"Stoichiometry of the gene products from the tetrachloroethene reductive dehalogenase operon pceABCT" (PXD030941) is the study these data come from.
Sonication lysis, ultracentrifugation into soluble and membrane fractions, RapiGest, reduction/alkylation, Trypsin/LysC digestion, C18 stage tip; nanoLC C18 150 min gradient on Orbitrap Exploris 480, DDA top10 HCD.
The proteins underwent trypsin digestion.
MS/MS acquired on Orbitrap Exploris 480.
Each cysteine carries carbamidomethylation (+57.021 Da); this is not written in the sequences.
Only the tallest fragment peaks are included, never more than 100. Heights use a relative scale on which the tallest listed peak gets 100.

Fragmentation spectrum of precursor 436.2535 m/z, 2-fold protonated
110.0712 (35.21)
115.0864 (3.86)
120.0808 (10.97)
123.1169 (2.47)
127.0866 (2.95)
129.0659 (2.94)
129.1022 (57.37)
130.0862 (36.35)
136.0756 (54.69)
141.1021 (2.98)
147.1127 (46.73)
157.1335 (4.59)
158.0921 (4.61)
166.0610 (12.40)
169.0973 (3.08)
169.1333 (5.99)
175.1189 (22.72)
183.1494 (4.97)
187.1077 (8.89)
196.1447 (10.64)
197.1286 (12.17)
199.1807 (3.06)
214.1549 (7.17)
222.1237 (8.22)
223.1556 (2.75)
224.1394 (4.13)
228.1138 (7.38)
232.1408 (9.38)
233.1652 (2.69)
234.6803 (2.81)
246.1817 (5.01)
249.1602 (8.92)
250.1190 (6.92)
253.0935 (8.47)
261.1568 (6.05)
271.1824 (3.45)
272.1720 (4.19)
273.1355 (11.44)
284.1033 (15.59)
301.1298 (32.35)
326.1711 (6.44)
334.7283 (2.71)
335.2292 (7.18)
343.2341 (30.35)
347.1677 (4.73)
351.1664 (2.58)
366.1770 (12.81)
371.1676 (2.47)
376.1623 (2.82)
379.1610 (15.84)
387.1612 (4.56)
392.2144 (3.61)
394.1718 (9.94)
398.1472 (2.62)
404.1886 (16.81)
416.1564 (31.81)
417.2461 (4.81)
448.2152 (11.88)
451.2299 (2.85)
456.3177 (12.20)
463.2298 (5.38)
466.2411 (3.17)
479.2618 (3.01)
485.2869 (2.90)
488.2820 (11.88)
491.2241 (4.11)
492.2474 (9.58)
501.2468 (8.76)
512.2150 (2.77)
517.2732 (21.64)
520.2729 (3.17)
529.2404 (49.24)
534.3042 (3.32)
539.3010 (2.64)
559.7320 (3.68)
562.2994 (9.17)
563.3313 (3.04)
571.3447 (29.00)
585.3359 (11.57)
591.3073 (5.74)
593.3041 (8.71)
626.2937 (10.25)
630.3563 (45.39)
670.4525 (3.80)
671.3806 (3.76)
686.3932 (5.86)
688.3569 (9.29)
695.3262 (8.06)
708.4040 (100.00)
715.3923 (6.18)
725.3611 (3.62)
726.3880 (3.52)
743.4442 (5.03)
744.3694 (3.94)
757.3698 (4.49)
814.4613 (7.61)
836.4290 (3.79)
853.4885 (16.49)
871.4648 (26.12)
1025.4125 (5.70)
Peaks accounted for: y5 630.3563; y1 175.1189; y4 517.2732; y3 404.1886; a2 214.1549; y6 743.4442; y1-NH3 158.0921; y3-NH3 387.1612; b2-H2O 224.1394
Suggested sequence: QILINDR, fairly high
Elemental formula: C37H66N12O12; Calculated monoisotopic mass: 870.4923 Da; Error: +0.2 ppm; Matched intensity: 11%; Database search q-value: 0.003; Precursor neutral mass: 870.492 Da